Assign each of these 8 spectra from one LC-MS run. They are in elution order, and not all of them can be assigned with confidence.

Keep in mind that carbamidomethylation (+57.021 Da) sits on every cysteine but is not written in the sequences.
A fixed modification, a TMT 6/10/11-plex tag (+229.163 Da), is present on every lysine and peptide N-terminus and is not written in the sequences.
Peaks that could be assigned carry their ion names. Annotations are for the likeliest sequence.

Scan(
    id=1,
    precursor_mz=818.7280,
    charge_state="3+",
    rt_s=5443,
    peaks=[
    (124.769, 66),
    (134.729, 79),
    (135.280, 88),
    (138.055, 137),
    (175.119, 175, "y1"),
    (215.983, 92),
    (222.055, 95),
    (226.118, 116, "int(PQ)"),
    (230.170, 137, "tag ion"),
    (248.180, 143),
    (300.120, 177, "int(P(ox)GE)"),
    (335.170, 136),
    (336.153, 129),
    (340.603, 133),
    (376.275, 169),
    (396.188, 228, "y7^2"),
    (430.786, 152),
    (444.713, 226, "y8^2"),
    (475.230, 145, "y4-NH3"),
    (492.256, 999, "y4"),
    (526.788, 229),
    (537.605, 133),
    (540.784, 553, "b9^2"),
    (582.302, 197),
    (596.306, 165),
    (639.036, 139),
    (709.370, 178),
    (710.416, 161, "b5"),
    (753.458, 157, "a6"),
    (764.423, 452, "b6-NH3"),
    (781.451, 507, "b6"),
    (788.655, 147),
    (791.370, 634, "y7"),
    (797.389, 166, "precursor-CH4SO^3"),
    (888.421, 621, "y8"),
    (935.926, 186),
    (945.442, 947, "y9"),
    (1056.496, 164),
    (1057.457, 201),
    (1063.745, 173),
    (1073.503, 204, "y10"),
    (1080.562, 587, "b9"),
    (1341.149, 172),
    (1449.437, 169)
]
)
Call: RGPP(ox)GAP(ox)GEM(ox)GPQGPP(ox)GEP(ox)GFR, very low
Observed mass: 2453.162 Da

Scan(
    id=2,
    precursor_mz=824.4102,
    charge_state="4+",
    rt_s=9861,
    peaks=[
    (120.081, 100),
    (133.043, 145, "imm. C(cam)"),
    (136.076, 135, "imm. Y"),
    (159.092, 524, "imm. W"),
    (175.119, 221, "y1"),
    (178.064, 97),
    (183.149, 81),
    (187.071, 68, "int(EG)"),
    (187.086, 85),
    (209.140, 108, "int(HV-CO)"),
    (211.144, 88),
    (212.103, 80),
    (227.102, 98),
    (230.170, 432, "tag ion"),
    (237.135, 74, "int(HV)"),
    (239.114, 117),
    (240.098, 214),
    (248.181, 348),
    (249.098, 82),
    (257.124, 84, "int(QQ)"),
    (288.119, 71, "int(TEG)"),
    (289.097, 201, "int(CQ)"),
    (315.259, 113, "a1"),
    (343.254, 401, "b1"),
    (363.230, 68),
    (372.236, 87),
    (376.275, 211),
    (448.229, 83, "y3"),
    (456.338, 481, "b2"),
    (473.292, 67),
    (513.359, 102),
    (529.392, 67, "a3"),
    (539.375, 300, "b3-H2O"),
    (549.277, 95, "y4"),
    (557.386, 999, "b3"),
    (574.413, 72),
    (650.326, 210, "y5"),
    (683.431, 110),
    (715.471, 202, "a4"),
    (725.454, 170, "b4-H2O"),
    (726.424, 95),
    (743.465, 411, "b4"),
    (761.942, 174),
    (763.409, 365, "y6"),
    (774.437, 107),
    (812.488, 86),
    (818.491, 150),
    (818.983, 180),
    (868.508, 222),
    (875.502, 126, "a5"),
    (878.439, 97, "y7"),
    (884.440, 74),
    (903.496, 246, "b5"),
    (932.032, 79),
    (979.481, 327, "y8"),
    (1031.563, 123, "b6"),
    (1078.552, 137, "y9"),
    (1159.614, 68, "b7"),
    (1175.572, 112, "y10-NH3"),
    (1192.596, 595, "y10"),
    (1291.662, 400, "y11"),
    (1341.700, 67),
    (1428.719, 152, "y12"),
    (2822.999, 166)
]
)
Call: LLTWCQQQTEGYQHVNVTDLTTSWR as its M+1 isotope, fairly high
Theoretical neutral mass: 3292.6138 Da
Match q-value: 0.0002
Observed mass: 3293.612 Da (M+1 peak)

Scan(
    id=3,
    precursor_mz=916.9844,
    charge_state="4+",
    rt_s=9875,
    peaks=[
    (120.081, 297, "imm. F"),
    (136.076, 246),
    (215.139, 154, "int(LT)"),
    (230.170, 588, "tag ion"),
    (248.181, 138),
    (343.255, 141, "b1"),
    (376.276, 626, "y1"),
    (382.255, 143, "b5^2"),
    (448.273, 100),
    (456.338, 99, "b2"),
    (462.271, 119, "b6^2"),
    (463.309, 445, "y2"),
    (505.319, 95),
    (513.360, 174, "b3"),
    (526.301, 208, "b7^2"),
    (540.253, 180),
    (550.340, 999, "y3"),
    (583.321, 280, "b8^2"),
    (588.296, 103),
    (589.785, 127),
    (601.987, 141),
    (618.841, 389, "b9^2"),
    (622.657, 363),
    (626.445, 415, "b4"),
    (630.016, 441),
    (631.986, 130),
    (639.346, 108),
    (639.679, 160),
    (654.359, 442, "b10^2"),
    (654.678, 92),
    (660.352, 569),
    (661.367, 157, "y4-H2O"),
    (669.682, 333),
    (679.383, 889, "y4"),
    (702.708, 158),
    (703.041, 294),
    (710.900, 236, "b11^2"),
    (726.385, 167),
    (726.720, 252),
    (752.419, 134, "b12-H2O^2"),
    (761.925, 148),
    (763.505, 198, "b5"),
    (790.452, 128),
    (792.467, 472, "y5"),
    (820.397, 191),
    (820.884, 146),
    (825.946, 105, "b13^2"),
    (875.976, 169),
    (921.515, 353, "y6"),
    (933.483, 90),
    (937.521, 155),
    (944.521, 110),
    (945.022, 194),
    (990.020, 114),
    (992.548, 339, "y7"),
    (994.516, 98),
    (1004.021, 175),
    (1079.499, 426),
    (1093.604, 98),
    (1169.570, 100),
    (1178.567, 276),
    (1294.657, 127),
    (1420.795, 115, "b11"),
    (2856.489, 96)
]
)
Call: LLGIHCQNAALTEM(ox)CLVAFGNLAELESSK as its M+1 isotope, fairly high; or LLGIHCQNAALTEM(ox)CLVAFGN(deam)LAELESSK, very low
Deamidation and a 13C precursor both add about 1 Da.
Theoretical neutral mass: 3662.8876 Da
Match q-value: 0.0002
Observed mass: 3663.908 Da (M+1 peak)

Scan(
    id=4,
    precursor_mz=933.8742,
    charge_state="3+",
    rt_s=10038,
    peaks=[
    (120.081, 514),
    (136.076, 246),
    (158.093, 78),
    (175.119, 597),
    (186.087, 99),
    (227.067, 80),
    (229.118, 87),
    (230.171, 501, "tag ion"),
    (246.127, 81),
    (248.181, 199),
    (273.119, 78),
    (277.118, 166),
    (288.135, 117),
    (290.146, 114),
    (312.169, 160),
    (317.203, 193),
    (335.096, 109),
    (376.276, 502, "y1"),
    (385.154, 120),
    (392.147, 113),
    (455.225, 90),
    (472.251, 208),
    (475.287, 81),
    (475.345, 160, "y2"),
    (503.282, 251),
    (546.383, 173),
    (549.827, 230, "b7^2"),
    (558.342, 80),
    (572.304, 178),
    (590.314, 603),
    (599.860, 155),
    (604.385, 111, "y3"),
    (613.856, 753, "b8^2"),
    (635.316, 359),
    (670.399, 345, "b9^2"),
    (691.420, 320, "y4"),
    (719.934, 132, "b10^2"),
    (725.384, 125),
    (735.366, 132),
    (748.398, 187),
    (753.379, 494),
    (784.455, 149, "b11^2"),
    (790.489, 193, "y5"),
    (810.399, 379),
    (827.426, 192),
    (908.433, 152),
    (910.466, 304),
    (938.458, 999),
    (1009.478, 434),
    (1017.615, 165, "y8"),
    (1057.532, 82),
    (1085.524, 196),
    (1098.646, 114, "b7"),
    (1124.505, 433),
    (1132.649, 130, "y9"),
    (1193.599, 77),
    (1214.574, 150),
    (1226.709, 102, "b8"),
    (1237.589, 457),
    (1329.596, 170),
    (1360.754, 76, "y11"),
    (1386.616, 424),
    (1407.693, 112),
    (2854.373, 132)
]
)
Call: RQIETLQQLVEVDGGIVSEVK as its M+1 isotope, high
Theoretical neutral mass: 2797.5955 Da
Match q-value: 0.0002
Observed mass: 2798.601 Da (M+1 peak)

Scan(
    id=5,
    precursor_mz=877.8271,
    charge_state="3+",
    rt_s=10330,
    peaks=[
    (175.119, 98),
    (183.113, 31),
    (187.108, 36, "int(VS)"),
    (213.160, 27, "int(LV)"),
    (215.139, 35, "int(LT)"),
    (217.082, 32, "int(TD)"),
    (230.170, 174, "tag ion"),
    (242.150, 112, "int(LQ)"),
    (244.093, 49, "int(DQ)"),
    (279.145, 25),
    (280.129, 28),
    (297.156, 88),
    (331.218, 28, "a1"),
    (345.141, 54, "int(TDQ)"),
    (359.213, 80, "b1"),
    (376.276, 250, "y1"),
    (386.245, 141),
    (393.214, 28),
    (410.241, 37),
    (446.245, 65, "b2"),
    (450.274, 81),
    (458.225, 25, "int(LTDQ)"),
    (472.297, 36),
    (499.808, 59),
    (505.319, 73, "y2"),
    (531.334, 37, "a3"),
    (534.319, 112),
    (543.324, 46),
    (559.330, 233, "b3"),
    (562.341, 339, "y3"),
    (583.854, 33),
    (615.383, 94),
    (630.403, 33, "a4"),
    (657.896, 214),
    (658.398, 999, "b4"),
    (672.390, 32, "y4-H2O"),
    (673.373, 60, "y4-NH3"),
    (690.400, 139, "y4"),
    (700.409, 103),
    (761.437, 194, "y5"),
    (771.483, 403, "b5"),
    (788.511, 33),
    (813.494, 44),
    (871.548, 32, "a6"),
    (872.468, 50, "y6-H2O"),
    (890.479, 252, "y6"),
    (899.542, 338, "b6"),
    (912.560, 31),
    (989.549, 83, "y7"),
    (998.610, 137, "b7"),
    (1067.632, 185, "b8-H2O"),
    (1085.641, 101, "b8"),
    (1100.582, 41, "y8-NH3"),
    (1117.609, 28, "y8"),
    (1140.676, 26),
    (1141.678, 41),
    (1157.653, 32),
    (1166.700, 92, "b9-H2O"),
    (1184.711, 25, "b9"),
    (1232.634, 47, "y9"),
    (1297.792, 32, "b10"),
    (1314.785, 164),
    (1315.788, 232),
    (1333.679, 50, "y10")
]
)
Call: ESLVLQVSVLTDQVEAQGEK as its M+1 isotope, high
Theoretical neutral mass: 2629.4580 Da
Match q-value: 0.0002
Observed mass: 2630.459 Da (M+1 peak)

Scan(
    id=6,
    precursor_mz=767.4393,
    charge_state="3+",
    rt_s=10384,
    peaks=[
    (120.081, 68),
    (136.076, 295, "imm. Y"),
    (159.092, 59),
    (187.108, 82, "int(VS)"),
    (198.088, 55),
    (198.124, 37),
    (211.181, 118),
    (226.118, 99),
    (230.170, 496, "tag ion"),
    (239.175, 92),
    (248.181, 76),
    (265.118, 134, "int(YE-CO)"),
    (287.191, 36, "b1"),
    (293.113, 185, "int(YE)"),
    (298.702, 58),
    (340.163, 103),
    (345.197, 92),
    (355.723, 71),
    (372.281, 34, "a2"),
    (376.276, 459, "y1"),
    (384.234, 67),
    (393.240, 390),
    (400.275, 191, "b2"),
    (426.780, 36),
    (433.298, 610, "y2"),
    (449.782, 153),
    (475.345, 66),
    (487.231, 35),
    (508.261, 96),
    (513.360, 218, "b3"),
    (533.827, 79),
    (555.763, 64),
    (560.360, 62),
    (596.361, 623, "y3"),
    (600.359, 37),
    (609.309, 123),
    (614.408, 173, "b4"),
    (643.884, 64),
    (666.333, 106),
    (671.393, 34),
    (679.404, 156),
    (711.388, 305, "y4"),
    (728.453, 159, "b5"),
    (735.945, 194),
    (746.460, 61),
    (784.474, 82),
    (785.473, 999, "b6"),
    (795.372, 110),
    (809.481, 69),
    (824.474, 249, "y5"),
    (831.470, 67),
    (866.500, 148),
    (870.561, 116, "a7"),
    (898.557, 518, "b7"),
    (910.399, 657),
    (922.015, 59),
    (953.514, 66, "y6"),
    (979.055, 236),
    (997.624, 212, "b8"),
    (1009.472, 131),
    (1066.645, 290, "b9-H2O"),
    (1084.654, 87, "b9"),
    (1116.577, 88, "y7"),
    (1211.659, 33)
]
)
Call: GILTNGLVSVYELDYGK as its M+1 isotope, high
Theoretical neutral mass: 2298.2877 Da
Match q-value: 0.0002
Observed mass: 2299.296 Da (M+1 peak)

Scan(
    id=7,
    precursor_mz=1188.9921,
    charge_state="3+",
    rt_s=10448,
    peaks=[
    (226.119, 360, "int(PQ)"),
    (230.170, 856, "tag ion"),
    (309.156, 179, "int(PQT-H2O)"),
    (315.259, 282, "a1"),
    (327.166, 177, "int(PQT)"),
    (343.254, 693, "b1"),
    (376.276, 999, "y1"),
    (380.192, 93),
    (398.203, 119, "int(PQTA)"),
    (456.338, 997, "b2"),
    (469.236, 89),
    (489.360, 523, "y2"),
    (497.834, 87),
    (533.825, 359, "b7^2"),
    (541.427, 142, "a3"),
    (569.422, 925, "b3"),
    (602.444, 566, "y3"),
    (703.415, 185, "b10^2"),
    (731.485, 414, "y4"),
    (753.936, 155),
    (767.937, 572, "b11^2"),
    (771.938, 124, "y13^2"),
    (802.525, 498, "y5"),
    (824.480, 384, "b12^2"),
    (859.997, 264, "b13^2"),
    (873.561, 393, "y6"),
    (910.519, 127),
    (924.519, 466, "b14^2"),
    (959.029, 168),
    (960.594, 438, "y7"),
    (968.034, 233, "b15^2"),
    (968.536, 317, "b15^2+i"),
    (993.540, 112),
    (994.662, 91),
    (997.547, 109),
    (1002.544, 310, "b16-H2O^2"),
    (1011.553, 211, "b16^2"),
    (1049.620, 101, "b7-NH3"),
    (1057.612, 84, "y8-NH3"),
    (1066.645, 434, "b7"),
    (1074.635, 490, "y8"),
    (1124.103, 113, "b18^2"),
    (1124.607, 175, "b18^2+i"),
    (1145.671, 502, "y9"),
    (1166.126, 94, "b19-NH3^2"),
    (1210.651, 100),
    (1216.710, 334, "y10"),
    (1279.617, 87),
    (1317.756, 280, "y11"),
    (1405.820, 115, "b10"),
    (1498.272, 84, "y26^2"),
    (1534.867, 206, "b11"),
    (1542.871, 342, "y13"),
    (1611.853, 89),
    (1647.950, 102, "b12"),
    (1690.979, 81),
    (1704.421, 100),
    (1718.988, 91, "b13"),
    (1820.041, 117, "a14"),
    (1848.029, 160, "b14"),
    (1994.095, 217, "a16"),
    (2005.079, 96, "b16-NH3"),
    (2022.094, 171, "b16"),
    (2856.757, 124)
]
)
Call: LLIPERDPLEEIAESSPQTAANSAAELLK as its M+1 isotope, high
Theoretical neutral mass: 3562.9500 Da
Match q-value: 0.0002
Observed mass: 3563.954 Da (M+1 peak)

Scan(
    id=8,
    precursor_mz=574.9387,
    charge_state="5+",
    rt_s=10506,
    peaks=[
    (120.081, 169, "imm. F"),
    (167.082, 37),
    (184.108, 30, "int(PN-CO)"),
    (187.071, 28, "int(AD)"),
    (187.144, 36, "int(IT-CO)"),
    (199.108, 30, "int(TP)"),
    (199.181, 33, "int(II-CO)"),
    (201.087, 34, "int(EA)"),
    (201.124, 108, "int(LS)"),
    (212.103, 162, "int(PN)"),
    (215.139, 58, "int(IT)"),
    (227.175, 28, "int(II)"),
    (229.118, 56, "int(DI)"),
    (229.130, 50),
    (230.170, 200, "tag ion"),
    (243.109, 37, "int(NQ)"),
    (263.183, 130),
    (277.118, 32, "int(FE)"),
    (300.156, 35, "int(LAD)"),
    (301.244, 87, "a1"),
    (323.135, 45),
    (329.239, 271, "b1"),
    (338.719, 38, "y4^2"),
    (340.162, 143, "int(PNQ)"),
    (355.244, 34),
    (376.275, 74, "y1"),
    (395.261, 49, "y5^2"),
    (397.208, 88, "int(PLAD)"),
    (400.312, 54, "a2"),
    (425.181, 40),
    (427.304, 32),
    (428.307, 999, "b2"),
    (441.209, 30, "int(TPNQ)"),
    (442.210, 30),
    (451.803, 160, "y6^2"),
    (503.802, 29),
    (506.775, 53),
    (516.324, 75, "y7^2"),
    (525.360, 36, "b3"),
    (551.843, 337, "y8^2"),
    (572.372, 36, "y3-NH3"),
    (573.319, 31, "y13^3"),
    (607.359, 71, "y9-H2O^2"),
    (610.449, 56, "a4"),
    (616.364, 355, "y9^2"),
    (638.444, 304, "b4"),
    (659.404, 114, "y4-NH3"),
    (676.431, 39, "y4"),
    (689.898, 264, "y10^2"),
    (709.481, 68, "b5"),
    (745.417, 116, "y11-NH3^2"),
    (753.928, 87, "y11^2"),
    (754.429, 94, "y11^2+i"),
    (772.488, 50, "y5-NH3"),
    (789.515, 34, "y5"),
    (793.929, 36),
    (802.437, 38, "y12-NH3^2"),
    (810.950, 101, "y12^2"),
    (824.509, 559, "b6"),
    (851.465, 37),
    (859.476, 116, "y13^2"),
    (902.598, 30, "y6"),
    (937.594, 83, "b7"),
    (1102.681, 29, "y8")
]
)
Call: VVPLADIITPNQFEAELLSGRK as its M+2 isotope, high
Theoretical neutral mass: 2867.6526 Da
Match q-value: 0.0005
Observed mass: 2869.657 Da (M+2 peak)

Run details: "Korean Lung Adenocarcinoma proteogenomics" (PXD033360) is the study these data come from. The sample was sourced from Homo sapiens. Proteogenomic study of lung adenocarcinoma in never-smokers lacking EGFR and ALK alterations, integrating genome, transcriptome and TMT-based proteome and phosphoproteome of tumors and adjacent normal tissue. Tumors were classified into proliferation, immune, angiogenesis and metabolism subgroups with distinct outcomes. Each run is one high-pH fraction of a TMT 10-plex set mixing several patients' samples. Recorded for this sample: material: lung tissue; clinical group: never-smoker lung adenocarcinoma without EGFR or ALK alteration; extract: tryptic peptides, high-pH reversed-phase fraction, global proteome; fraction: 16. The peptides come from proteins digested with trypsin. MS2 spectra: HCD, acquired on Q Exactive.